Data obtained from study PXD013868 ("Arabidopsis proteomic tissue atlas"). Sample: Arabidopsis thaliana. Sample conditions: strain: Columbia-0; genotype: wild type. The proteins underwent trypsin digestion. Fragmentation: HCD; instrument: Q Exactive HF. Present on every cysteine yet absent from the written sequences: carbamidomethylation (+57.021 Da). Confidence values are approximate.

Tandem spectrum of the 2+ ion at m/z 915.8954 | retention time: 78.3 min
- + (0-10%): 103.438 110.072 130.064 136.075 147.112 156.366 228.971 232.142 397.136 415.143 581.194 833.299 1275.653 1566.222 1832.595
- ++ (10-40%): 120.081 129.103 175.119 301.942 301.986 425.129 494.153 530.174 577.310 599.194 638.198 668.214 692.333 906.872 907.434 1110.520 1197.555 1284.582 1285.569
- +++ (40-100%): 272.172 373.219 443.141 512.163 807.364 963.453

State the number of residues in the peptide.
Peptide length = 17 residues.

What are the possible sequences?
QDDTSSSFGVDDGFTPR (99%)

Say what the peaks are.
immonium F (120.081); y1+ (175.119); y2+ (272.172); y3+ (373.219); b4-NH3+ (443.141); b5-NH3+ (530.174); y5+ (577.310); y6+ (692.333); y7+ (807.364); y9+ (963.453); y10+ (1110.520); y11+ (1197.555); y12+ (1284.582)

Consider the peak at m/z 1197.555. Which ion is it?
The ion observed at m/z 1197.555 is y11+. It represents the last 11 residues (SFGVDDGFTPR), charge 1+.

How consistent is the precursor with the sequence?
The calculated value is m/z 915.8925, and the resulting error is +3.2 ppm.